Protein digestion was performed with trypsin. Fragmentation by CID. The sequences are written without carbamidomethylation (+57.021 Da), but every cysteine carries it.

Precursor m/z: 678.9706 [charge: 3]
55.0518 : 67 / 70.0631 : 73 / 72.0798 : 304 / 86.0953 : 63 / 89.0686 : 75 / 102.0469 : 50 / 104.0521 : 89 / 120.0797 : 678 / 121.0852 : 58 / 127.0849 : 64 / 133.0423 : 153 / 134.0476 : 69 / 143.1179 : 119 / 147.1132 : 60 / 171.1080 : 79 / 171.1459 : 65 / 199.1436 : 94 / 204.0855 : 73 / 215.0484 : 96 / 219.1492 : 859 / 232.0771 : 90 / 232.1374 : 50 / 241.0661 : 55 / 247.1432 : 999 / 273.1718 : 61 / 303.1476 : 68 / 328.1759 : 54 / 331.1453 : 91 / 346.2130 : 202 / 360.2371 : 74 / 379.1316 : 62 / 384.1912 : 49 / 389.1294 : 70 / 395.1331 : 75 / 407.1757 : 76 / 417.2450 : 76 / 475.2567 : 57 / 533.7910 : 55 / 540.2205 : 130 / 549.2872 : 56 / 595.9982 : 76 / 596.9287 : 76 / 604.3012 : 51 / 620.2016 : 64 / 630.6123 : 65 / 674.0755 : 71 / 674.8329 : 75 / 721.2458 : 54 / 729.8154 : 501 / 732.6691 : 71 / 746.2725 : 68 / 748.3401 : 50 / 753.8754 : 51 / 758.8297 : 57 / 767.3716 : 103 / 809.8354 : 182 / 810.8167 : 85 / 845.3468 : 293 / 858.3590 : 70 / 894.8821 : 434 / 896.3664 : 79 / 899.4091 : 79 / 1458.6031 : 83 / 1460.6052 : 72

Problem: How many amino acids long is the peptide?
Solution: 17 amino acid residues.

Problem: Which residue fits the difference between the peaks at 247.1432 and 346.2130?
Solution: Gap: 99.0698 | Match: valine (V) | Residue mass: 99.0684

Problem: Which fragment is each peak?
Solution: 147.1132 = y1 +K | 360.2371 = y3 +GR | 475.2567 = y4 +D | 604.3012 = y5 +E | 767.3716 = y6 +Y | 384.1912 = y6 2+ | 1458.6031 = y12 | 729.8154 = y12 2+ | 809.8354 = y13 2+ +C | 845.3468 = y14 2+ +A | 894.8821 = y15 2+ +V | 247.1432 = b2 +FV | 346.2130 = b3 +V | 417.2450 = b4 +A | 219.1492 = a2 | 199.1436 = int VV | 232.0771 = int AC | 331.1453 = int VAC | 389.1294 = int CPM | 70.0631 = imm(P) | 72.0798 = imm(V) | 104.0521 = imm(M) | 120.0797 = imm(F) | 133.0423 = imm(C(cam))

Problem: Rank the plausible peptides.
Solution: FVVACPMCATMYEDGRK
Conf.: very strong

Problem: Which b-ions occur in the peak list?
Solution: b2, b3 and b4.

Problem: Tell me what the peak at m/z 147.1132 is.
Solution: m/z 147.1132: y1, the last residue (K), charge 1+.

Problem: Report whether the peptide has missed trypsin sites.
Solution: The count is 1, after R16.